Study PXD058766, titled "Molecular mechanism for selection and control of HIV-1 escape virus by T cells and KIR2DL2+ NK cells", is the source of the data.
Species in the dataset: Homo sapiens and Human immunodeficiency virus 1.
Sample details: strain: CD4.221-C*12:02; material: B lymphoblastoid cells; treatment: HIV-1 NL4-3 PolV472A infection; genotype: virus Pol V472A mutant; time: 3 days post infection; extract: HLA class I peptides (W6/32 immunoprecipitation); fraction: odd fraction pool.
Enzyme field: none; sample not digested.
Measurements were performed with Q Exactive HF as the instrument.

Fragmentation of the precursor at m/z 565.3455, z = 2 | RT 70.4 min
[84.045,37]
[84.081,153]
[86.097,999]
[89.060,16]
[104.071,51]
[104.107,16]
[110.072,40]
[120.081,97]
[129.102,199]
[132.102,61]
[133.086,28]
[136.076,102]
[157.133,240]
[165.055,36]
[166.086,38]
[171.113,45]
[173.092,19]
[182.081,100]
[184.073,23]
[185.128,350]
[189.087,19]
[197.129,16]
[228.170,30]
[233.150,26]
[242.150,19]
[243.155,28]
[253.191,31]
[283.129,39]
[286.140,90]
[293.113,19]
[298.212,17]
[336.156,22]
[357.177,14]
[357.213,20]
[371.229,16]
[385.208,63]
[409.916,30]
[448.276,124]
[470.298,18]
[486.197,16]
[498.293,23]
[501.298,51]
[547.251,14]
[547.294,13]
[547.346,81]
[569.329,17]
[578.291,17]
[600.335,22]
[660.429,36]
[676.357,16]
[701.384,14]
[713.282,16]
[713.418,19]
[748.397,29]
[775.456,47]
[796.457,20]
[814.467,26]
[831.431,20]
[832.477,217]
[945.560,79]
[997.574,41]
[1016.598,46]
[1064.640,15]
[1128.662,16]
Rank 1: IAIGDLVKSTL (near certain, 99%)
Molecular formula: C51H92N12O16; Precursor mass error: +0.9 ppm; Share of listed intensity explained: 66%; Backbone bonds with an ion: 9 of 10; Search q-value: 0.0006; Protein match: T-complex protein 1 subunit beta (CCT2, P78371); Location: 33-43; Observed mass: 1128.676 Da
Labelled peaks: 84.081 [imm. K-NH3] | 86.097 [imm. L/I] | 132.102 [y1] | 157.133 [a2] | 171.113 [internal IG] | 185.128 [b2] | 189.087 [internal ST] | 228.170 [internal VK] | 233.150 [y2] | 242.150 [internal AIG] | 286.140 [internal IGD] | 298.212 [b3] | 357.177 [internal AIGD] | 385.208 [internal GDLV] | 448.276 [y4] | 547.346 [y5] | 660.429 [y6] | 775.456 [y7] | 814.467 [y8-H2O] | 832.477 [y8] | 945.560 [y9] | 1016.598 [y10]